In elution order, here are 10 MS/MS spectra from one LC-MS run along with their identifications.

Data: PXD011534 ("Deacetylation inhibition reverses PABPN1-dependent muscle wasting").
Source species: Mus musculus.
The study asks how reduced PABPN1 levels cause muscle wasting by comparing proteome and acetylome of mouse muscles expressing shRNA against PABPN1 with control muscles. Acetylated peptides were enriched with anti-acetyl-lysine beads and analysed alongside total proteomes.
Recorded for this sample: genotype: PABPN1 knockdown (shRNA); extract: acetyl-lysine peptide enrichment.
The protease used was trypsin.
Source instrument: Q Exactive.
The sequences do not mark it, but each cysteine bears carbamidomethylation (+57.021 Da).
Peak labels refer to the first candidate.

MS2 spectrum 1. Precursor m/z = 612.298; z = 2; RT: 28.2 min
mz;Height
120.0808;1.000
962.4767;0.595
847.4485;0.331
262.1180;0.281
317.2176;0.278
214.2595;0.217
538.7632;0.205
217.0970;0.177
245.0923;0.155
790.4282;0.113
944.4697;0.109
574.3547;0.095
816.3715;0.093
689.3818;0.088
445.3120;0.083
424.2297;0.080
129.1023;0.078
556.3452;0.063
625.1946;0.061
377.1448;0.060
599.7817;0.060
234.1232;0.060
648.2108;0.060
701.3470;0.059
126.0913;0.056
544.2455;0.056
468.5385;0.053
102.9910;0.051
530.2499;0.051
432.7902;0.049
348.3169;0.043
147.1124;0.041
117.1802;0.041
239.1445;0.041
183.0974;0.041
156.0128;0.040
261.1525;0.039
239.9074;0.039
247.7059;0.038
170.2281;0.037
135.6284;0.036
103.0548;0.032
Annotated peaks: [(120.08, "Imm-F"), (962.48, "y8"), (847.45, "y7"), (262.12, "b2"), (317.22, "y2"), (538.76, "y9^2"), (245.09, "b2-NH3"), (790.43, "y6"), (944.47, "y8-H2O"), (574.35, "y4"), (689.38, "y5"), (445.31, "y3"), (424.23, "y7^2"), (129.10, "y1-H2O"), (556.35, "y4-H2O"), (377.14, "b3"), (234.12, "a2"), (126.09, "Imm-K(ac)-NH3"), (147.11, "y1")]
Plausible peptides:
1) FNDGTDEKK[+42.0106]K 0.95
Taxon: Mus musculus

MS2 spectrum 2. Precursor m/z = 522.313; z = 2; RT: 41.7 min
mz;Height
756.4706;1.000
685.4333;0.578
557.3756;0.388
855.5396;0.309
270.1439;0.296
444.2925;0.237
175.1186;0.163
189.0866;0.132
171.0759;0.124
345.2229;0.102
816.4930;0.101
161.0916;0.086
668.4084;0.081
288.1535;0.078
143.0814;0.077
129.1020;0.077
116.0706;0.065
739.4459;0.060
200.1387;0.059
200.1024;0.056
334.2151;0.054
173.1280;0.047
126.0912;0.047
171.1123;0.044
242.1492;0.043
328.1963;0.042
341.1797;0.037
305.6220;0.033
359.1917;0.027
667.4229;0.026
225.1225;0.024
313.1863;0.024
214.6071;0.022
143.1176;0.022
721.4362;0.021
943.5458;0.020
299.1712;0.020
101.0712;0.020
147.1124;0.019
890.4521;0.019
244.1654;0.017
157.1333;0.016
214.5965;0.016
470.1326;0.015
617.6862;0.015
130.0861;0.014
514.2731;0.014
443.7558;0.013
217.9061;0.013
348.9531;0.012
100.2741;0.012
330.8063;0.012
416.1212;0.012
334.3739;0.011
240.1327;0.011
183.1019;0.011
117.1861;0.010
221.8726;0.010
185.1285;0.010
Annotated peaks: [(756.47, "y6"), (685.43, "y5"), (557.38, "y4"), (855.54, "y7"), (270.14, "b3-H2O"), (444.29, "y3"), (175.12, "y1"), (189.09, "b2"), (171.08, "b2-H2O"), (345.22, "y2"), (161.09, "a2"), (668.41, "y5-NH3"), (288.15, "b3"), (739.45, "y6-NH3"), (200.10, "internal-AQ"), (126.09, "Imm-K(ac)-NH3"), (171.11, "internal-VA"), (242.15, "internal-QL"), (328.20, "y2-NH3"), (341.18, "b4-H2O"), (359.19, "b4"), (313.19, "internal-AQL"), (143.12, "Imm-K(ac)"), (299.17, "internal-VAQ"), (101.07, "Imm-Q")]
Plausible peptides:
1) STVAQLVK[+42.0106]R 0.99
Taxon: Mus musculus

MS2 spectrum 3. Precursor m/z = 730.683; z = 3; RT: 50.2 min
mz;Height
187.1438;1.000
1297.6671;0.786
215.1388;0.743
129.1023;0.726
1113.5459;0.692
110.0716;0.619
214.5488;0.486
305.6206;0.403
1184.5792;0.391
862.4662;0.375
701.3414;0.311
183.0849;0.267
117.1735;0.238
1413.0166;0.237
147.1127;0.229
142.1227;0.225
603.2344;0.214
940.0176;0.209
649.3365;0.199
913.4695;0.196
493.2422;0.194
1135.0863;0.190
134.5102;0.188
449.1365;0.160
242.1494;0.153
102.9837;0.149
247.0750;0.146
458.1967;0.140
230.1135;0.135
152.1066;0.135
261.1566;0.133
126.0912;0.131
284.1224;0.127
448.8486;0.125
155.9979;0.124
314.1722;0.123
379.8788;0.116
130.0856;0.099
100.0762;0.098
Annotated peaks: [(187.14, "a2"), (1297.67, "y11"), (215.14, "b2"), (129.10, "y1-H2O"), (1113.55, "y9"), (110.07, "Imm-H"), (1184.58, "y10"), (701.34, "y6"), (147.11, "y1"), (649.34, "y11^2"), (493.24, "y4"), (449.14, "internal-DSMD"), (242.15, "internal-AK[+42.0106]"), (247.08, "internal-MD"), (261.16, "y2"), (126.09, "Imm-K(ac)-NH3"), (130.09, "y1-NH3")]
Plausible peptides:
1) LTDSMDMVLAK[+42.0106]QNAHTMNK 0.90
Taxon: Mus musculus

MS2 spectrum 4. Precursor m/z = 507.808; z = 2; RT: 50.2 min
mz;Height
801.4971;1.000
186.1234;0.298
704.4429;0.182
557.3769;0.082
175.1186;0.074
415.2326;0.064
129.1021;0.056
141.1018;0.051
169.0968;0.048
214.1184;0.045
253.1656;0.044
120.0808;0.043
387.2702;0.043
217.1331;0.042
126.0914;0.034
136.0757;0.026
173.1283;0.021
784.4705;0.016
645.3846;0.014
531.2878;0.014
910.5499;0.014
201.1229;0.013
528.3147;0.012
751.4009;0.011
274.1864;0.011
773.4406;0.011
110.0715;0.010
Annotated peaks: [(801.50, "y6"), (186.12, "a2"), (704.44, "y5"), (557.38, "y4"), (175.12, "y1"), (415.23, "internal-PFK[+42.0106]"), (214.12, "b2"), (120.08, "Imm-F"), (387.27, "y3"), (126.09, "Imm-K(ac)-NH3"), (784.47, "y6-NH3"), (528.31, "internal-PFK[+42.0106]I"), (274.19, "y2")]
Plausible peptides:
1) NVPFK[+42.0106]IVR 0.99
Taxon: Mus musculus

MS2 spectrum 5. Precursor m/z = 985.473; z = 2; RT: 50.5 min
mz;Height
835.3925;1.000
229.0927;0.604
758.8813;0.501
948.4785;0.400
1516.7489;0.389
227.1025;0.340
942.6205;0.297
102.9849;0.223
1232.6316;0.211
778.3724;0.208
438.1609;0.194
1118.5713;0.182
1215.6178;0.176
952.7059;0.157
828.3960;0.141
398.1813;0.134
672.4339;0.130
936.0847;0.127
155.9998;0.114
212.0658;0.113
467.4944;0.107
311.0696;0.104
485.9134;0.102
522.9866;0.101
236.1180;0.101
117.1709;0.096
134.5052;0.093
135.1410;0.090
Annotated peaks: [(835.39, "y7"), (229.09, "b2"), (948.48, "y8"), (227.10, "internal-PE"), (1232.63, "y10"), (778.37, "y6"), (438.16, "b4-NH3"), (398.18, "internal-PWN"), (212.07, "b2-NH3")]
Plausible peptides:
1) NNPEPWNK[+42.0106]LGPNEQYK 0.90
Taxon: Mus musculus

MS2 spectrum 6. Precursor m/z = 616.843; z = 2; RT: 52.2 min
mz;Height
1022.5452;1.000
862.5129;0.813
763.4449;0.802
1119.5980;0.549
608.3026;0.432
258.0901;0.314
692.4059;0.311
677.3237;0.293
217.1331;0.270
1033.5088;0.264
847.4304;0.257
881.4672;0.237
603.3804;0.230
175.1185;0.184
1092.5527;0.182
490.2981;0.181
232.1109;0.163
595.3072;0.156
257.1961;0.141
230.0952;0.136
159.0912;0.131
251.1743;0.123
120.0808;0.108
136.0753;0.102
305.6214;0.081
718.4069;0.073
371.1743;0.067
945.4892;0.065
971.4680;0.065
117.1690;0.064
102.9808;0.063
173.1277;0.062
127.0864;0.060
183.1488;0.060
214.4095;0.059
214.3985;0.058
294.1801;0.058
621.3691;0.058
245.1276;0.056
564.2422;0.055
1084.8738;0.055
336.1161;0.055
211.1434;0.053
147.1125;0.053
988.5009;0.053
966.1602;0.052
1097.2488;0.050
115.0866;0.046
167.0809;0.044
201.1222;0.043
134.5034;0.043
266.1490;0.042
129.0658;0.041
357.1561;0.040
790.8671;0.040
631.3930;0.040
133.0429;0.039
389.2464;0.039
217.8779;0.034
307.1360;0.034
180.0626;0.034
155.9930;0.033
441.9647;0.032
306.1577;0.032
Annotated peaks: [(1022.55, "y8"), (862.51, "y7"), (763.44, "y6"), (1119.60, "y9"), (258.09, "internal-PC"), (692.41, "y5"), (175.12, "y1"), (230.10, "internal-PC-CO"), (136.08, "Imm-Y"), (371.17, "b3"), (183.15, "a2"), (621.37, "y4"), (211.14, "b2"), (357.16, "internal-PCV"), (133.04, "Imm-C(cam)")]
Plausible peptides:
1) LPCVAAK[+42.0106]IYR 0.99

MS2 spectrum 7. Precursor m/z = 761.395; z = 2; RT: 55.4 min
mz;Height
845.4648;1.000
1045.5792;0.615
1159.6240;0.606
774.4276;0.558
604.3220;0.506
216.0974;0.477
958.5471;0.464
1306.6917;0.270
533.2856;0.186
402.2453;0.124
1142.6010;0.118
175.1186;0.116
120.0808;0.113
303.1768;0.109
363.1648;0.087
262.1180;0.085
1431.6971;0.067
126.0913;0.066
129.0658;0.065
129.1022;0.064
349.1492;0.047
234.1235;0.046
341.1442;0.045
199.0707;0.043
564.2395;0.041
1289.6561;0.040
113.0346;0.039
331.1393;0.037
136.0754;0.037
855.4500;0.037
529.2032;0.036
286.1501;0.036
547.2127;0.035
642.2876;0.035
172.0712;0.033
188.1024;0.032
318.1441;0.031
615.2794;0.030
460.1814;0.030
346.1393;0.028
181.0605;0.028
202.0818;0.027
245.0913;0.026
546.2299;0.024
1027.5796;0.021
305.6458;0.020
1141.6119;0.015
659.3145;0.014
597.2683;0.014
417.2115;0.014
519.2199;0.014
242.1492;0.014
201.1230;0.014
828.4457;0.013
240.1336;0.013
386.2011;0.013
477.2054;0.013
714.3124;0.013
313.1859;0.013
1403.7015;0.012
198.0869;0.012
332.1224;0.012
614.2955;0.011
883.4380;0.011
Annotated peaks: [(845.46, "y7"), (1045.58, "y9"), (1159.62, "y10"), (774.43, "y6"), (604.32, "y5"), (216.10, "b2"), (958.55, "y8"), (1306.69, "y11"), (533.29, "y4"), (402.25, "y3"), (1142.60, "y10-NH3"), (175.12, "y1"), (120.08, "Imm-F"), (303.18, "y2"), (363.16, "b3"), (262.12, "internal-NF"), (126.09, "Imm-K(ac)-NH3"), (349.15, "internal-FNS"), (234.12, "internal-NF-CO"), (199.07, "b2-NH3"), (564.24, "b5"), (1289.66, "y11-NH3"), (331.14, "internal-FNS-H2O"), (286.15, "y2-NH3"), (547.21, "b5-NH3"), (188.10, "a2"), (460.18, "b4-NH3"), (346.14, "b3-NH3"), (202.08, "internal-NS"), (546.23, "b5-H2O"), (1141.61, "y10-H2O"), (659.31, "b6-H2O"), (242.15, "internal-AK[+42.0106]"), (201.12, "internal-SL"), (828.45, "y7-NH3"), (386.20, "internal-NSLA"), (477.21, "b4"), (313.19, "internal-AK[+42.0106]A"), (1403.70, "y12-NH3"), (198.09, "b2-H2O")]
Plausible peptides:
1) TNFNSLAK[+42.0106]AMVQR 0.99
Taxon: Mus musculus

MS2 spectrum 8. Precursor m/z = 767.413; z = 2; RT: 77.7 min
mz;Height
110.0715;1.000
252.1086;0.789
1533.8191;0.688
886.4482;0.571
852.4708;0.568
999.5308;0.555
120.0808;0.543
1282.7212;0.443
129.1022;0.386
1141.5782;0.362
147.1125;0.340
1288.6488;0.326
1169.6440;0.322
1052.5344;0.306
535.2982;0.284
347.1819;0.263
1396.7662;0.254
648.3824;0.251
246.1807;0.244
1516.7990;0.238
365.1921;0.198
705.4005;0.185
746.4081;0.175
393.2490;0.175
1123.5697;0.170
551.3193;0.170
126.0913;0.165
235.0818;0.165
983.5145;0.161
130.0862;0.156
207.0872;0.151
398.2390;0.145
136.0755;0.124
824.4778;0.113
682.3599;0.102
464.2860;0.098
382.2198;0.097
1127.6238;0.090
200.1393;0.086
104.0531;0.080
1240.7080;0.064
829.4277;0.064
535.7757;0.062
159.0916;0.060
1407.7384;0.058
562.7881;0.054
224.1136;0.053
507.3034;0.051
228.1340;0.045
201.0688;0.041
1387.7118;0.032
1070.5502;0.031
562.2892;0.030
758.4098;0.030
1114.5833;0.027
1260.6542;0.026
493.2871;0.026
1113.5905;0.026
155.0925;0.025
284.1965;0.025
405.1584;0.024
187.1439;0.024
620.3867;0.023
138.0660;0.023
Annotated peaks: [(110.07, "Imm-H"), (252.11, "b2"), (1533.82, "parent"), (886.45, "y8"), (852.47, "b7"), (999.53, "y9"), (120.08, "Imm-F"), (1282.72, "y11"), (129.10, "y1-H2O"), (1141.58, "b10"), (147.11, "y1"), (1288.65, "b11"), (1169.64, "y10"), (1052.53, "b9-H2O"), (535.30, "b4"), (347.18, "b3-H2O"), (1396.77, "y12"), (648.38, "b5"), (246.18, "y2"), (365.19, "b3"), (705.40, "b6"), (393.25, "y3"), (1123.57, "b10-H2O"), (551.32, "y5"), (126.09, "Imm-K(ac)-NH3"), (235.08, "b2-NH3"), (983.51, "b8"), (130.09, "y1-NH3"), (398.24, "internal-NLK[+42.0106]"), (824.48, "a7"), (682.36, "y6"), (464.29, "y4"), (200.14, "internal-NL-CO"), (104.05, "Imm-M"), (829.43, "y7"), (535.78, "b9^2"), (224.11, "a2"), (507.30, "a4"), (228.13, "internal-NL"), (1387.71, "b12"), (1070.55, "b9"), (562.29, "b10-H2O^2"), (758.41, "parent-H2O^2"), (1260.65, "a11"), (1113.59, "a10"), (284.20, "internal-LK[+42.0106]"), (620.39, "a5")]
Plausible peptides:
1) HNLK[+42.0106]LGFMSAFVK 0.99
Taxon: Mus musculus

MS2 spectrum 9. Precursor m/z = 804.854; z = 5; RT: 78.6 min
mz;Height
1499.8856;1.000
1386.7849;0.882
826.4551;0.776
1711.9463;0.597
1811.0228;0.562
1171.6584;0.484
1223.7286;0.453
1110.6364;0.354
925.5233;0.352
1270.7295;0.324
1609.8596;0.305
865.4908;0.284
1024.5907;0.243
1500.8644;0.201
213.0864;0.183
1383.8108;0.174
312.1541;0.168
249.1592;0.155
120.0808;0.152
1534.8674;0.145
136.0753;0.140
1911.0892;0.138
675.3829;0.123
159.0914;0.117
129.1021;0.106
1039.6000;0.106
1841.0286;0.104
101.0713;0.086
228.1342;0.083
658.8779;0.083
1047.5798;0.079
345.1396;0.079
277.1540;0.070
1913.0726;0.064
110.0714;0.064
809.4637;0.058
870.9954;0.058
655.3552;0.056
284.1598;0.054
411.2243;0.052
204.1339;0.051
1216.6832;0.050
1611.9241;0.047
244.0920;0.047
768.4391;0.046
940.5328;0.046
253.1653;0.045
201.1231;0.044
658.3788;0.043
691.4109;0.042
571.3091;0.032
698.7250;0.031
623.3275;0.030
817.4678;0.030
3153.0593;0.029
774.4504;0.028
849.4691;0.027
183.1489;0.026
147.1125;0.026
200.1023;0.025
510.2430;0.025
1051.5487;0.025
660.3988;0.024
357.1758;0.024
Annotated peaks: [(1386.78, "b13"), (826.46, "y7"), (1711.95, "b16"), (1811.02, "b17"), (1171.66, "y10"), (925.52, "y8"), (1270.73, "y11"), (1024.59, "y9"), (213.09, "internal-PD"), (1383.81, "y12"), (312.15, "internal-PDV"), (249.16, "a2"), (120.08, "Imm-F"), (136.08, "Imm-Y"), (129.10, "y1-H2O"), (1841.03, "y17"), (101.07, "Imm-Q"), (228.13, "internal-VQ"), (1047.58, "y20-NH3^2"), (345.14, "internal-TGAD"), (277.15, "b2"), (110.07, "Imm-H"), (809.46, "b7"), (411.22, "internal-PDVV"), (204.13, "y2"), (1216.68, "b11"), (1611.92, "y14"), (244.09, "internal-GAD"), (658.38, "b12^2"), (623.33, "internal-PHQFI"), (147.11, "y1"), (200.10, "internal-QA"), (510.24, "internal-PHQF"), (357.18, "internal-GADI")]
Plausible peptides:
1) YLPGHKLPPNVVAIPDVVQAATGADILVFVVPHQFIGK 0.90
Taxon: Mus musculus

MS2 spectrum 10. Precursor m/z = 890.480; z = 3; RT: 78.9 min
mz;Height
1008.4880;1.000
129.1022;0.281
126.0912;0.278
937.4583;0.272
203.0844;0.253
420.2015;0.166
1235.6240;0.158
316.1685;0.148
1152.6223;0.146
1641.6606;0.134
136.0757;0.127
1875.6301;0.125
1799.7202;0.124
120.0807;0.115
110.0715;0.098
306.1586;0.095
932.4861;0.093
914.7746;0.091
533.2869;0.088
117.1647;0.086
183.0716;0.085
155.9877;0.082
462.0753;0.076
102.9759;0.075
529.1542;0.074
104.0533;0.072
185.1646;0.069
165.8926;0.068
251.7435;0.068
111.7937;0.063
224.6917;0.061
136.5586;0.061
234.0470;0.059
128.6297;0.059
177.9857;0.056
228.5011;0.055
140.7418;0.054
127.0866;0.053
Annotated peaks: [(1008.49, "y8"), (126.09, "Imm-K(ac)-NH3"), (937.46, "y7"), (203.08, "b2"), (420.20, "y3"), (1235.62, "y10"), (316.17, "b3"), (120.08, "Imm-F"), (110.07, "Imm-H"), (306.16, "y2"), (533.29, "y4"), (104.05, "Imm-M")]
Plausible peptides:
1) MALVGLGVSHSVLK[+42.0106]QVAEQFLNMR 0.90
Taxon: Mus musculus